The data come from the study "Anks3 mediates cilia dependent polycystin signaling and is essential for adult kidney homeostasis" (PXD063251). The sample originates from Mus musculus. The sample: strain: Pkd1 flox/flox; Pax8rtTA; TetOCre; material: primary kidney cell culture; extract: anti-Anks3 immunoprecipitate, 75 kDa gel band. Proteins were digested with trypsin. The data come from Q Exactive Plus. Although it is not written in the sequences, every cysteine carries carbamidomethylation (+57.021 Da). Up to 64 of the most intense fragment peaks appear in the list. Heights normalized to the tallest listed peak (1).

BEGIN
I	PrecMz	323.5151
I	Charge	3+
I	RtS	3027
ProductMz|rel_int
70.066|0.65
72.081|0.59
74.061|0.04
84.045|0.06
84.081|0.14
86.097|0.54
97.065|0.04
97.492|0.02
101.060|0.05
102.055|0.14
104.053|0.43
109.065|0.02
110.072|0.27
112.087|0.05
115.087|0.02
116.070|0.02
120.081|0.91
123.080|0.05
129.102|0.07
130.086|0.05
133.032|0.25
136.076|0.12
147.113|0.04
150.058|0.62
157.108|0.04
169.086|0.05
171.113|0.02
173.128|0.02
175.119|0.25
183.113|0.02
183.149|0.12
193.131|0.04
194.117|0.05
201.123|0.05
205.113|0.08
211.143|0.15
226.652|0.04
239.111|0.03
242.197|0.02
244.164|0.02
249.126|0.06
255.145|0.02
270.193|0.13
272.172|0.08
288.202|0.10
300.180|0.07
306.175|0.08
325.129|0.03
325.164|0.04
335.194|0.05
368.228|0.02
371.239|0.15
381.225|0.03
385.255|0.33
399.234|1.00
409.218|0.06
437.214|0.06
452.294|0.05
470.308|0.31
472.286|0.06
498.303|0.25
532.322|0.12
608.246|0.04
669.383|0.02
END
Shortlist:
  PTTHFPLR [fair, 70%]
  none of these [speculative, 30%]
Peak labels:
mz,ion
175.119,y1
288.202,y2
385.255,y3
193.131,y3 2+
532.322,y4
669.383,y5
335.194,y5 2+
437.214,b4
157.108,y1-H2O
270.193,y2-H2O
368.228,y3-NH3
171.113,a2
409.218,a4
70.066,immonium P
74.061,immonium T
86.097,immonium L/I
110.072,immonium H
112.087,immonium R-NH3
120.081,immonium F